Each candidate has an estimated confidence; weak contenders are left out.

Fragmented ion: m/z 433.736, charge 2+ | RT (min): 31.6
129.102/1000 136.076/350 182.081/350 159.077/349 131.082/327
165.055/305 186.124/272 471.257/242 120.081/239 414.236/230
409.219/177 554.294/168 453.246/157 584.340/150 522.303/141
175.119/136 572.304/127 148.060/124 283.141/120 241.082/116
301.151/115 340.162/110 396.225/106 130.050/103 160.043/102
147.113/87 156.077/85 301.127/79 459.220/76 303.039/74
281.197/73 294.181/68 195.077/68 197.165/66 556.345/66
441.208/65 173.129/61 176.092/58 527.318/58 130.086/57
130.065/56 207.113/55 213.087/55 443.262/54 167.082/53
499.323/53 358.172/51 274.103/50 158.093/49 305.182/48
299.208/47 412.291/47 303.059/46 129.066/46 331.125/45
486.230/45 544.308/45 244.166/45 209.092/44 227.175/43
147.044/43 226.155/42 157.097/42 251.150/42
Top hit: TGDGKILY
Est. probability: 0.98
Alternative assignments: -
Modified residues: none | Molecular formula: C39H63N9O13 | Theoretical neutral mass: 865.4545 Da | Backbone bonds with an ion: 6 of 7 | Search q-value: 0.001
Fragment assignments: y1 at 182.08; b2 at 159.08; b3 at 274.10; b4 at 331.13; b5 at 459.22; b6 at 572.30; b5-H2O at 441.21; b6-H2O at 554.29; a2 at 131.08; a6 at 544.31; int. GKI at 299.21; int. DGK at 301.15; int. GDGK at 358.17; int. GKIL at 412.29; int. DGKI at 414.24; immonium Y at 136.08

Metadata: The origin of the sample is Homo sapiens. Protease for the digest: trypsin. Mass spectrometer Q Exactive HF, fragmentation HCD.